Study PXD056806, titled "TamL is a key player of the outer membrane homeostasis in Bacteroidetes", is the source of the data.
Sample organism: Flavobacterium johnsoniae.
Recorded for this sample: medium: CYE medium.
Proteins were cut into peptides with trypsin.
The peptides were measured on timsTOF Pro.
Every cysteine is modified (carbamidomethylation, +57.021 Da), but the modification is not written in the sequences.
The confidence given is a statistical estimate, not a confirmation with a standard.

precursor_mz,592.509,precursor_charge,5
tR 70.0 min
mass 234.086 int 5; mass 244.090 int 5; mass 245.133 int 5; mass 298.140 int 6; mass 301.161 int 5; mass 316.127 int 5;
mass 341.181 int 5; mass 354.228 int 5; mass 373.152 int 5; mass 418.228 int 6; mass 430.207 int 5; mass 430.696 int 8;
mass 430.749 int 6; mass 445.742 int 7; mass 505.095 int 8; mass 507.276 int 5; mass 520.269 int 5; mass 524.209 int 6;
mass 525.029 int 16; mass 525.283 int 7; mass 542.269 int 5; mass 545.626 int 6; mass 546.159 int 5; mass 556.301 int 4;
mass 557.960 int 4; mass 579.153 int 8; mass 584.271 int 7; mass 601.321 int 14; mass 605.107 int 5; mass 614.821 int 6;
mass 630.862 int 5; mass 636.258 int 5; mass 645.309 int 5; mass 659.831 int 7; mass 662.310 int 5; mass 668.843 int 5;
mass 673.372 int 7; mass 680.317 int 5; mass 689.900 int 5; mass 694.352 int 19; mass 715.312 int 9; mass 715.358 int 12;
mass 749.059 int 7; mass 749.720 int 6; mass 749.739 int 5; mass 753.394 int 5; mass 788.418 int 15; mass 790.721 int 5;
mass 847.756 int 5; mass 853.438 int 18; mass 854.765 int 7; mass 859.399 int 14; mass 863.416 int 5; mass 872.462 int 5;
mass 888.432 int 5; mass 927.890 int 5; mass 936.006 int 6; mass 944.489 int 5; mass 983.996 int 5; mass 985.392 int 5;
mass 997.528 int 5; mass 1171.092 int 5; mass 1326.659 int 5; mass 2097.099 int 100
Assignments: 430.207 -> y8²⁺, 520.269 -> y14³⁺, 542.269 -> y10-NH3²⁺, 601.321 -> b6, 715.358 -> b7, 853.438 -> y23³⁺, 859.399 -> y8, 872.462 -> b16²⁺, 936.006 -> y17²⁺, 1171.092 -> y21-NH3²⁺, 2097.099 -> y19
Rank 1: LISSAENFPEIAKPVFDKIHESNASSK
Assignment confidence: probable
Modified residues: none
Formula: C132H208N34O43
Theoretical neutral mass: 2957.5135 Da
Matched intensity: 36%
Measured neutral mass: 2957.509 Da
Order not shown by the fragments: L1-S4, A5-E6, P9-E10, I11-K13, P14-F16, D17-I19, H20-K27